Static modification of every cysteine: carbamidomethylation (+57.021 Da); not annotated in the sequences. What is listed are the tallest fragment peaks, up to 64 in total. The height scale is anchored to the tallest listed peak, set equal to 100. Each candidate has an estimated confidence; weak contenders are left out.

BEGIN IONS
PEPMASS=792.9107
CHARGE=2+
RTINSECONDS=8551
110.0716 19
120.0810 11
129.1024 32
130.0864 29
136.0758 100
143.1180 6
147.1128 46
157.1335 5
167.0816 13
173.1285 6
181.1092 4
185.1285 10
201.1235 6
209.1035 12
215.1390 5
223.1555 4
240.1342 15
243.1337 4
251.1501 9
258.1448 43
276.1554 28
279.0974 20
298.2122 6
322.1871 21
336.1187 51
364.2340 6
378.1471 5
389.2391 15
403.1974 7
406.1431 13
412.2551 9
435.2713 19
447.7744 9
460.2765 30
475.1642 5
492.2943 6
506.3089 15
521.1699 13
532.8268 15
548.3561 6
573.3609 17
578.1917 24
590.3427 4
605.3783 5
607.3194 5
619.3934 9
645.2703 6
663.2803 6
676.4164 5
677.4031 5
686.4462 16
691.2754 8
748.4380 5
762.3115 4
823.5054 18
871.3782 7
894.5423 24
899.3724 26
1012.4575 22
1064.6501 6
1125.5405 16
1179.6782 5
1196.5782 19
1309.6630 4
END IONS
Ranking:
#1 (pyro)-QMYDGIAHLIALEK [0.99]
Theoretical neutral mass: 1583.8018 Da; Share of listed intensity explained: 86%; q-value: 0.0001; From protein: Probable arginine kinase F46H5.3 (F46H5.3, Q10454); Location: 381-394; Species: Caenorhabditis elegans
Matched peaks: 110.0716 = imm. H | 129.1024 = y1-H2O | 130.0864 = y1-NH3 | 136.0758 = imm. Y | 147.1128 = y1 | 157.1335 = int(IA-CO) | 181.1092 = int(AH-CO) | 185.1285 = int(IA) | 209.1035 = int(AH) | 215.1390 = int(LE-CO) | 223.1555 = int(HL-CO) | 243.1337 = int(LE) | 251.1501 = int(HL) | 258.1448 = y2-H2O | 276.1554 = y2 | 279.0974 = int(YD) | 298.2122 = int(LIA) | 322.1871 = int(IAH) | 336.1187 = int(YDG) | 364.2340 = int(HLI) | 378.1471 = a3 | 389.2391 = y3 | 406.1431 = b3 | 412.2551 = y7^2 | 435.2713 = int(IAHL) | 447.7744 = y8^2 | 460.2765 = y4 | 521.1699 = b4 | 532.8268 = y10^2 | 573.3609 = y5 | 578.1917 = b5 | 590.3427 = y11^2 | 663.2803 = a6 | 686.4462 = y6 | 691.2754 = b6 | 762.3115 = b7 | 823.5054 = y7 | 871.3782 = a8 | 894.5423 = y8 | 899.3724 = b8 | 1012.4575 = b9 | 1064.6501 = y10 | 1125.5405 = b10 | 1179.6782 = y11 | 1196.5782 = b11 | 1309.6630 = b12

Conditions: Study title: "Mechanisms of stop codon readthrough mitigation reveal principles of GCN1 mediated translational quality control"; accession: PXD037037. Organisms in this study: Caenorhabditis elegans and Homo sapiens. The protease here was trypsin. Instrument: Q Exactive HF (fragmentation by HCD).